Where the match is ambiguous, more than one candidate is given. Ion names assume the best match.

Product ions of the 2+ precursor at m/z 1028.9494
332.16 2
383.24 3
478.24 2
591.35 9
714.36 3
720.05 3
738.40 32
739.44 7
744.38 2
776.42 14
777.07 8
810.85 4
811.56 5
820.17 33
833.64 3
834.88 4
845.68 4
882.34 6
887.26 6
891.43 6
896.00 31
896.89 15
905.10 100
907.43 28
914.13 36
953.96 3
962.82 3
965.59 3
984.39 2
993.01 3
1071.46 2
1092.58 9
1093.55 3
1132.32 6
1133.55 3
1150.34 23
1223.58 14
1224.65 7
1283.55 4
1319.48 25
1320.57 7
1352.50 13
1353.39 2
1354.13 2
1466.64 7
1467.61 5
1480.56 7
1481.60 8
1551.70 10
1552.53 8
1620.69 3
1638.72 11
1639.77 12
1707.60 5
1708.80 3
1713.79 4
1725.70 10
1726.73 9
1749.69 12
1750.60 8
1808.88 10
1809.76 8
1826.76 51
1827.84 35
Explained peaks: [(332.16, "y3"), (591.35, "b6"), (738.40, "b7"), (739.44, "b7 M+1"), (776.42, "b15(2+)"), (820.17, "b16(2+)"), (905.10, "b18-H2O(2+)"), (914.13, "b18(2+)"), (1092.58, "b11"), (1093.55, "b11 M+1"), (1223.58, "b12"), (1224.65, "b12 M+1"), (1319.48, "y13"), (1320.57, "y13 M+1"), (1352.50, "b13"), (1353.39, "b13 M+1"), (1466.64, "y14"), (1467.61, "y14 M+1"), (1480.56, "b14"), (1481.60, "b14 M+1"), (1551.70, "b15"), (1552.53, "b15 M+1"), (1620.69, "b16-H2O"), (1638.72, "b16"), (1639.77, "b16 M+1"), (1707.60, "b17-H2O"), (1725.70, "b17"), (1726.73, "b17 M+1"), (1749.69, "y17"), (1750.60, "y17 M+1"), (1808.88, "b18-H2O"), (1826.76, "b18"), (1827.84, "b18 M+1")]
Top candidate: HGLPGEFPADAMEQASSTPD
Probability: 0.99
PTMs: none
Monoisotopic mass: 2055.8844 Da
Matched intensity: 72%
Protein match: Ribonuclease R (rnr, O32231)
Location: 219-238
Organism: Bacillus subtilis
Precursor neutral mass: 2055.884 Da
Peptide ends: one end was not made by the enzyme

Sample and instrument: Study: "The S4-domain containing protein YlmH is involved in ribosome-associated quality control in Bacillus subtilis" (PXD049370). Derived from Bacillus subtilis subsp. subtilis str. 168. The sample: strain: 168; material: cells; medium: LB; extract: anti-FLAG affinity pull-down, in-gel tryptic digest. The protease here was trypsin. MS instrument: Q Exactive Plus. Expect fragment mass errors of up to 0.5 m/z.